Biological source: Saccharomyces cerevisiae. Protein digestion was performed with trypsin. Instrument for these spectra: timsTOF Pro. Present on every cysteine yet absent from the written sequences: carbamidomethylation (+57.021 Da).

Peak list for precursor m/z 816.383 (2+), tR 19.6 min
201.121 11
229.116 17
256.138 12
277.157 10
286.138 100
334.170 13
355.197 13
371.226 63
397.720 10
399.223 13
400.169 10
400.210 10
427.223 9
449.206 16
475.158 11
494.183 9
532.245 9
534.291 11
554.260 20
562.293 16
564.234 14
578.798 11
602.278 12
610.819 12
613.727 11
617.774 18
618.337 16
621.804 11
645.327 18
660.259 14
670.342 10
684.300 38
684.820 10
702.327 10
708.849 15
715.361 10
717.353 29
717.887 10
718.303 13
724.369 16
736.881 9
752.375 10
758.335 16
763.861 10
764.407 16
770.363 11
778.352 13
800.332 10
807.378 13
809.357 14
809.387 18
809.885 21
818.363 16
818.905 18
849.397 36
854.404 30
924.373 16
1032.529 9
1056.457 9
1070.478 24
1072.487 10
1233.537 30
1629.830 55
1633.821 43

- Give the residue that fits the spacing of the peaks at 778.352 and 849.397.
  Here the gap is 71.045, a match for alanine (A) with its residue mass of 71.037.

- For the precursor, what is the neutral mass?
  It is 1630.751 Da, since (m/z − 1.00728) × 2 gives that value.

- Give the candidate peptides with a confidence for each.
  DLGIYTDAVMNEYK (confident, 99%)

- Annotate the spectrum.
  684.300: y5, 854.404: y7, 1070.478: y9, 1233.537: y10, 702.327: y12 2+, 229.116: b2, 286.138: b3, 399.223: b4, 778.352: b7, 849.397: b8, 645.327: b6-H2O, 201.121: a2, 371.226: a4, 807.378: precursor-H2O 2+

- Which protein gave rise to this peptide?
  Myosin-5 (MYO5, Q04439), residues 81 to 94.

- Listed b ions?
  b2, b3, b4, b7 and b8.

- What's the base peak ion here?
  The identity of the m/z 286.138 peak is b3: the first 3 residues (DLG), charge 1+.

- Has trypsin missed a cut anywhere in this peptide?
  No missed cleavages.